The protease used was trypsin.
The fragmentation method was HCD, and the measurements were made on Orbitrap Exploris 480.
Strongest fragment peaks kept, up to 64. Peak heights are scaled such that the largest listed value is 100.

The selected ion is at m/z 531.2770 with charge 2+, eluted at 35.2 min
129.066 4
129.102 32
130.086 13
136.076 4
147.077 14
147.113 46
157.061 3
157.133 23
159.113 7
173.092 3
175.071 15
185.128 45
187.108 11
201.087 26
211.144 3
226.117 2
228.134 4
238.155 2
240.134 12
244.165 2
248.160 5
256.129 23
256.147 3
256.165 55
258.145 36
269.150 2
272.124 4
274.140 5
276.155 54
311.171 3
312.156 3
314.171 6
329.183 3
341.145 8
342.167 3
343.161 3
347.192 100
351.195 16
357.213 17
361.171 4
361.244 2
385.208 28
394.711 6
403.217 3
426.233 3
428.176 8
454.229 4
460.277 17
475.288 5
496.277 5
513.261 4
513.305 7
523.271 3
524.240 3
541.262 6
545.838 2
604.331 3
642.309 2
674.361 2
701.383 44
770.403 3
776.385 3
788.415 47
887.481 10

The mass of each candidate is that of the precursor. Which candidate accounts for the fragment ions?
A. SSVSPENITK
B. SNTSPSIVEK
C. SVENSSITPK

A: SSVSPENITK. Per candidate, the matched b and y ions number 13 for A, 2 for B and 3 for C.

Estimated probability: 0.99
Labelled peaks:
- 129.102: y1-H2O
- 130.086: y1-NH3
- 147.077: a2
- 147.113: y1
- 157.061: b2-H2O
- 175.071: b2
- 248.160: y2
- 256.129: b3-H2O
- 274.140: b3
- 311.171: NIT-H2O internal
- 329.183: NIT internal
- 341.145: PEN internal
- 343.161: b4-H2O
- 351.195: y6^2
- 361.171: b4
- 361.244: y3
- 394.711: y7^2
- 428.176: SPEN internal
- 454.229: PENI internal
- 475.288: y4
- 604.331: y5
- 701.383: y6
- 770.403: y7-H2O
- 788.415: y7
- 887.481: y8